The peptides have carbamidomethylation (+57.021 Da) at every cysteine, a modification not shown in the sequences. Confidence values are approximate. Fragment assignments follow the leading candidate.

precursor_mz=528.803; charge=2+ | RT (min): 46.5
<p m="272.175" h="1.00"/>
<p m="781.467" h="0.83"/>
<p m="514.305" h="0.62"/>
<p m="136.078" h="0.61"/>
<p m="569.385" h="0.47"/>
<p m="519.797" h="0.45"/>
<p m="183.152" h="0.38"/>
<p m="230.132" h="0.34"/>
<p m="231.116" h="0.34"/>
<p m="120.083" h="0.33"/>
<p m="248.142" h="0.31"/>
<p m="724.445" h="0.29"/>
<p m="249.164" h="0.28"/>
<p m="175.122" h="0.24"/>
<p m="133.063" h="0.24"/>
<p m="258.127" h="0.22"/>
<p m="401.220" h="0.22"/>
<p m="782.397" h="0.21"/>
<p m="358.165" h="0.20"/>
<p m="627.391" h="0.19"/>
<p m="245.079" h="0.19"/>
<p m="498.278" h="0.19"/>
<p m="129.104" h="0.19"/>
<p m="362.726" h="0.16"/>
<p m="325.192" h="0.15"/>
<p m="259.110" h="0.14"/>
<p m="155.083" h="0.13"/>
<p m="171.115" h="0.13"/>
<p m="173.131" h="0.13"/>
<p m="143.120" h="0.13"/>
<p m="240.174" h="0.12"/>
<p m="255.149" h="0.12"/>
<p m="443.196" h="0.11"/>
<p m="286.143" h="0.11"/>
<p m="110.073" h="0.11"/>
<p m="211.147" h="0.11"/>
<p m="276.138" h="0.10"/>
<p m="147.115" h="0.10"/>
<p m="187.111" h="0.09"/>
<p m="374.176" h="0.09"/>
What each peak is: 175.12 y1; 272.18 y2; 401.22 y3; 514.31 y4; 627.39 y5; 724.45 y6; 362.73 y6^2; 781.47 y7; 276.14 b2; 255.15 y2-NH3; 258.13 b2-H2O; 259.11 b2-NH3; 248.14 a2; 519.80 parent-H2O^2; 155.08 internal GP; 183.15 internal PI-CO; 211.15 internal PI; 120.08 imm(F)
First choice: QFGPILEPR
Certainty: firm, 99%
Modifications: none
Calculated monoisotopic mass: 1055.5764 Da
Protein match: PTS sugar transporter subunit IIB (RAK27_08305, A0AAW9K4N9)
Observed mass: 1055.591 Da

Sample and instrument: The sample: material: bacterial cells; medium: meat simulation medium; time: exponential growth phase. The digesting enzyme was trypsin. How were the spectra acquired? On Q Exactive HF-X, using HCD.